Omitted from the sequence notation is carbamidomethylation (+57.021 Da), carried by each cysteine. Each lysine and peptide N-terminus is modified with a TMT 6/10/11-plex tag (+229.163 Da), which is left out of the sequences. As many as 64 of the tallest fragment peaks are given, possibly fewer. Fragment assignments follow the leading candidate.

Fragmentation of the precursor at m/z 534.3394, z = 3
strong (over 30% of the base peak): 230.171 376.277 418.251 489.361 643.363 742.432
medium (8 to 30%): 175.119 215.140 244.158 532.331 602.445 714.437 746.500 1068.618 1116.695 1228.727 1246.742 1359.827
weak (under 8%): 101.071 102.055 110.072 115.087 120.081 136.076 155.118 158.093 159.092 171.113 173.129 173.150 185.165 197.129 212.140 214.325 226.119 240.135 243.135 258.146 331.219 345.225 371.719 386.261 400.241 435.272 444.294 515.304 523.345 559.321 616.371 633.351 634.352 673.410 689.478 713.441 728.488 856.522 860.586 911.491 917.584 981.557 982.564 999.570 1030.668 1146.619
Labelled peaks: [(376.277, "y_1"), (489.361, "y_2"), (602.445, "y_3"), (689.478, "y_4"), (746.500, "y_5"), (331.219, "b_1"), (418.251, "b_2"), (515.304, "b_3"), (643.363, "b_4"), (742.432, "b_5"), (999.570, "b_8"), (728.488, "y_5-H2O"), (400.241, "b_2-H2O"), (981.557, "b_8-H2O"), (714.437, "a_5"), (171.113, "internal LG"), (226.119, "internal PQ"), (240.135, "internal LGS-H2O"), (258.146, "internal LGS"), (101.071, "imm(Q)"), (230.171, "intact tag")]
Interpretation: TSPQVLGSILK, 99%
Calculated mass: 1599.9965 Da | Matched intensity: 63% | Bond coverage: 10 of 10 | Protein: FMR1-interacting protein NUFIP2 (NUFIP2, Q7Z417) | Location: 571-581 | Organism: Homo sapiens | Neutral mass: 1599.996 Da | Stretches of unproven order: none

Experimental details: The biological source of the sample is Homo sapiens. Sample details: strain: iPSC line with NKX2-1 GFP and SFTPC tdTomato reporters; material: iPSC-derived alveolar epithelial type 2 cells; genotype: doxycycline-inducible KRAS G12D in AAVS1; extract: whole proteome; tmt mix: doxycycline vs vehicle. The protease here was trypsin. Recorded on Q Exactive HF-X. Multiply charged fragments may be listed at their singly charged m/z, since the data were charge-deconvoluted.